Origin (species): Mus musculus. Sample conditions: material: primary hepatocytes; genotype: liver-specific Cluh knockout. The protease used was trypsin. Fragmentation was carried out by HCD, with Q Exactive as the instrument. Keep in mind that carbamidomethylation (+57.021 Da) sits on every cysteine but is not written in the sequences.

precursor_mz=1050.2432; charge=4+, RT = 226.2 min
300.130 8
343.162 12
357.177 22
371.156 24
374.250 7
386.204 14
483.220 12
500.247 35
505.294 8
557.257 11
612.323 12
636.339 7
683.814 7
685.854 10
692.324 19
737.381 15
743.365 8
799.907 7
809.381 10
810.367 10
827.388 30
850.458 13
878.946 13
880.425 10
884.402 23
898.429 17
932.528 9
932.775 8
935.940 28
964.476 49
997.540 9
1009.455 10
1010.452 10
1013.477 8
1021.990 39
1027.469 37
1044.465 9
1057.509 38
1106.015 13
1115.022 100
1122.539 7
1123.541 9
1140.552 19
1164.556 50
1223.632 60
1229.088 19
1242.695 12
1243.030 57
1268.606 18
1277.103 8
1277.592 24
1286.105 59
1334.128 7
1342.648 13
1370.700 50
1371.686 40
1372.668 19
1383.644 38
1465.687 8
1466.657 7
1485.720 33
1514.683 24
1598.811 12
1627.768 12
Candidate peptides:
1. SLGQNPTEAELQDMINEVDADGNGTIDFPEFLTMMARK, probability 0.99
Modified residues: none | Molecular formula: C178H281N47O64S3 | Cleavages seen: 27 of 37 | Order taken from the database: S1-Q4, P6-E8, G22-N23, G24-T25, P29-E30, A36-K38
Ions assigned:
300.130 8 internal GQN
343.162 12 internal NEV
357.177 22 internal LQD
371.156 24 none
374.250 7 y3
386.204 14 b4
483.220 12 b5-NH3
500.247 35 b5
505.294 8 y4
557.257 11 none
612.323 12 y10²⁺
636.339 7 y5
683.814 7 none
685.854 10 y11²⁺
692.324 19 none
737.381 15 y6
743.365 8 y12²⁺
799.907 7 y13²⁺
809.381 10 b8-H2O
810.367 10 b8-NH3
827.388 30 b8
850.458 13 y7
878.946 13 y15²⁺
880.425 10 b9-H2O
884.402 23 none
898.429 17 b9
932.528 9 none
932.775 8 none
935.940 28 none
964.476 49 y17²⁺
997.540 9 y8
1009.455 10 b10-H2O
1010.452 10 b10-NH3
1013.477 8 y18-NH3²⁺
1021.990 39 y18²⁺
1027.469 37 b10
1044.465 9 none
1057.509 38 y19²⁺
1106.015 13 y20-H2O²⁺
1115.022 100 y20²⁺
1122.539 7 b11-H2O
1123.541 9 b11-NH3
1140.552 19 b11
1164.556 50 y21²⁺
1223.632 60 y10
1229.088 19 y22²⁺
1242.695 12 none
1243.030 57 none
1268.606 18 b12
1277.103 8 y23-H2O²⁺
1277.592 24 y23-NH3²⁺
1286.105 59 y23²⁺
1334.128 7 y24-NH3²⁺
1342.648 13 y24²⁺
1370.700 50 y11
1371.686 40 none
1372.668 19 none
1383.644 38 b13
1465.687 8 y26²⁺
1466.657 7 none
1485.720 33 y12
1514.683 24 b14
1598.811 12 y13
1627.768 12 b15